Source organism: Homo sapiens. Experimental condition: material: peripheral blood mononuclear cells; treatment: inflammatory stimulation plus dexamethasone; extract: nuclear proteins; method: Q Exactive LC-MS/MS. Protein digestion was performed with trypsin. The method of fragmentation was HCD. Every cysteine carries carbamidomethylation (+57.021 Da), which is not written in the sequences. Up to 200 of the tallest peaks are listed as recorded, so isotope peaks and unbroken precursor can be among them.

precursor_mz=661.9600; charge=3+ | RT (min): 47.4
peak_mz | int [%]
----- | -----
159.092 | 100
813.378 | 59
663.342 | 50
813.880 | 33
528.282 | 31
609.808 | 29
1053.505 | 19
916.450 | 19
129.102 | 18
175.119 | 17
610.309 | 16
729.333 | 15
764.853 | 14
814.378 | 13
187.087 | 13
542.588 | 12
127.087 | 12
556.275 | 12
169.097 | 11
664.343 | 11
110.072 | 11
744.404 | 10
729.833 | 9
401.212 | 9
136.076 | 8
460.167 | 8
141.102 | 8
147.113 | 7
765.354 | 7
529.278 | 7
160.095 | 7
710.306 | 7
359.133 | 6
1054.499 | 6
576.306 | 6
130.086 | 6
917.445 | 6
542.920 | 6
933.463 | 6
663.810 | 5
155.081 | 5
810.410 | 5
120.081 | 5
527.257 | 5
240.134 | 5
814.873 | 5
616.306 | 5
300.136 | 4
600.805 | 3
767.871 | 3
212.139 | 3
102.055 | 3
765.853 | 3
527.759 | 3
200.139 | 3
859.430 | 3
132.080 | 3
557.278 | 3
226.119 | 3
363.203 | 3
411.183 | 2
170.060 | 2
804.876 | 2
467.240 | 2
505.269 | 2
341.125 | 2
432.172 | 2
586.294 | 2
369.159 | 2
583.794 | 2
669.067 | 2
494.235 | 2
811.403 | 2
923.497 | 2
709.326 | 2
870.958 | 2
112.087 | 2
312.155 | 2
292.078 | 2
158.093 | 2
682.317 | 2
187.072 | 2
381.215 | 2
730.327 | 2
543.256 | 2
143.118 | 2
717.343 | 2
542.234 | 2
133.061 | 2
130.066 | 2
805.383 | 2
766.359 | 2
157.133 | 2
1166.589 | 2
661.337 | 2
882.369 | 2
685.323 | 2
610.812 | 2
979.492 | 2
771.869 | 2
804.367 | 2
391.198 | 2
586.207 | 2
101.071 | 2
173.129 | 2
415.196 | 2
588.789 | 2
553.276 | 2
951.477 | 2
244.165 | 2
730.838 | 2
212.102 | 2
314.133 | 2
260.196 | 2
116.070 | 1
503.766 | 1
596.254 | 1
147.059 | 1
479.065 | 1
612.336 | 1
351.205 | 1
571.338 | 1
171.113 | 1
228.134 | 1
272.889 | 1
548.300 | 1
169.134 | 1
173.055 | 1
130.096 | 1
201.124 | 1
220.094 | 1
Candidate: DGWPAMCIHGDKSQPER 0.90
Modified residues: only the fixed ones | Chemical formula: C83H126N26O27S2 | Share of listed intensity explained: 56% | Bonds covered: 14 of 16 | From protein: Probable ATP-dependent RNA helicase DDX17 (DDX17, Q92841) | Protein positions: 441-457 | Protein's organism: Homo sapiens | Observed mass: 1982.858 Da | Stretches of unproven order: D1-G2, P15-E16
Fragment ions: 175.119 (y1) | 401.212 (y3) | 529.278 (y4) | 616.306 (y5) | 744.404 (y6) | 859.430 (y7) | 916.450 (y8) | 1053.505 (y9) | 527.257 (y9^2) | 1166.589 (y10) | 583.794 (y10^2) | 663.810 (y11^2) | 729.333 (y12^2) | 764.853 (y13^2) | 813.378 (y14^2) | 542.588 (y14^3) | 173.055 (b2) | 359.133 (b3) | 158.093 (y1-NH3) | 300.136 (y5-NH3^2) | 804.367 (y14-H2O^2) | 804.876 (y14-NH3^2) | 341.125 (b3-H2O) | 141.102 (int(PA-CO)) | 169.097 (int(PA)) | 226.119 (int(QP)) | 292.078 (int(MC)) | 411.183 (int(CIH)) | 460.167 (int(PAMC)) | 710.306 (int(PAMCIH)) | 101.071 (immonium Q) | 102.055 (immonium E) | 110.072 (immonium H) | 112.087 (immonium R-NH3) | 159.092 (immonium W) | 160.095 (immonium W+i) | 527.759 (y9^2+i) | 542.920 (y14^3+i) | 543.256 (y14^3+2i) | 729.833 (y12^2+i) | 765.354 (y13^2+i) | 765.853 (y13^2+2i) | 766.359 (y13^2+3i) | 805.383 (y14-NH3^2+i) | 813.880 (y14^2+i) | 814.378 (y14^2+2i) | 814.873 (y14^2+3i) | 1054.499 (y9+i)